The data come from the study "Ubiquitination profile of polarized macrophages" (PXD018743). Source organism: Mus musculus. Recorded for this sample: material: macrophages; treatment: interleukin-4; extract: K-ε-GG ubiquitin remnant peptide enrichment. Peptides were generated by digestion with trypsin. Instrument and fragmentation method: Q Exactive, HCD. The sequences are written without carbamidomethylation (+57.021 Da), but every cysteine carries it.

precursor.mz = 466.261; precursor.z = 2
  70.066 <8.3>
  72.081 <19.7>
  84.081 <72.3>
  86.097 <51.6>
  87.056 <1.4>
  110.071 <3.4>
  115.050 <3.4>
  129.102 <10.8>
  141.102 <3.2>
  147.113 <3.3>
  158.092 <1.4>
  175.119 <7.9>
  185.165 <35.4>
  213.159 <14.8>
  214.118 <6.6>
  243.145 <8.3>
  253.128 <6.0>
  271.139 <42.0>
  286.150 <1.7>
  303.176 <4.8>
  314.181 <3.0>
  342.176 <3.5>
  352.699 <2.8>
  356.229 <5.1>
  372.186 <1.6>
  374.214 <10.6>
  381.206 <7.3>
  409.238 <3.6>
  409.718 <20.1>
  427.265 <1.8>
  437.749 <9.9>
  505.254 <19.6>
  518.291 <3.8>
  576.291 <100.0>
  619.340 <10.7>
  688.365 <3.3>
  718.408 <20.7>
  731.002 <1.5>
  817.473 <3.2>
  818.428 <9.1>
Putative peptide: LK[+114.0429]AMAGAR (99%)
Modified residues: a diglycine remnant of ubiquitin on K2
Calculated mass: 930.5069 Da
Matched intensity: 44%
Cleavages seen: 6 of 7
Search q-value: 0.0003
Protein match: A-kinase anchoring protein 17A (Akap17a, A0AAA9WW07)
Annotation: 175.119 -> y1, 303.176 -> y3, 374.214 -> y4, 505.254 -> y5, 253.128 -> y5++, 576.291 -> y6, 818.428 -> y7, 409.718 -> y7++, 356.229 -> b2, 427.265 -> b3, 158.092 -> y1-NH3, 286.150 -> y3-NH3, 314.181 -> int K[+114.0429]A, 86.097 -> L/I immonium